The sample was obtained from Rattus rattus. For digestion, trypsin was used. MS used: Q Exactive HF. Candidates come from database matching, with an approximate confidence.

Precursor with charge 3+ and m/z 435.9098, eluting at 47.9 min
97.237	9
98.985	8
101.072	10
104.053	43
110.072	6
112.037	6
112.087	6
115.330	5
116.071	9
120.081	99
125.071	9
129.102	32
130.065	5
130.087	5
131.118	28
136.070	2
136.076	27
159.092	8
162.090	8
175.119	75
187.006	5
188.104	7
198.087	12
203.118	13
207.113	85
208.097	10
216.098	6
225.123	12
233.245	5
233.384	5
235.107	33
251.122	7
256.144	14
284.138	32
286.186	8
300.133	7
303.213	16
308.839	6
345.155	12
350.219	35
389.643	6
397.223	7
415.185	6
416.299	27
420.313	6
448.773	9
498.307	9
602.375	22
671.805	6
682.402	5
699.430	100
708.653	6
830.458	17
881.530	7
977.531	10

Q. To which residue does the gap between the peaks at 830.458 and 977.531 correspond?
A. Gap of 147.073 observed, consistent with residue mass 147.068 for phenylalanine (F).

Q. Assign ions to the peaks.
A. 175.119 -> y1 +R | 303.213 -> y2 +K | 416.299 -> y3 +I | 602.375 -> y4 +W | 699.430 -> y5 +P | 350.219 -> y5++ | 830.458 -> y6 +M | 977.531 -> y7 +F | 286.186 -> y2-NH3 | 682.402 -> y5-NH3 | 225.123 -> b2-NH3 | 188.104 -> int QS-CO | 198.087 -> int QS-H2O | 207.113 -> int SF-CO | 216.098 -> int QS | 235.107 -> int SF | 256.144 -> int PW-CO | 284.138 -> int PW | 397.223 -> int PWI | 101.072 -> imm(Q) | 104.053 -> imm(M) | 112.087 -> imm(R-NH3) | 120.081 -> imm(F) | 159.092 -> imm(W)

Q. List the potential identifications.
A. IQSFMPWIKR - secure, 99%

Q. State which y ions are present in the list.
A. y1, y2, y3, y4, y5, y6 and y7.

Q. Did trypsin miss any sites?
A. The sequence shows 1: after K9.

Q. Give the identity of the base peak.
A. The m/z 699.430 peak is y5, meaning the last 5 residues (PWIKR), charge 1+.

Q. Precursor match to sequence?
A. The deviation from the calculated m/z of 435.9094 is +0.9 ppm.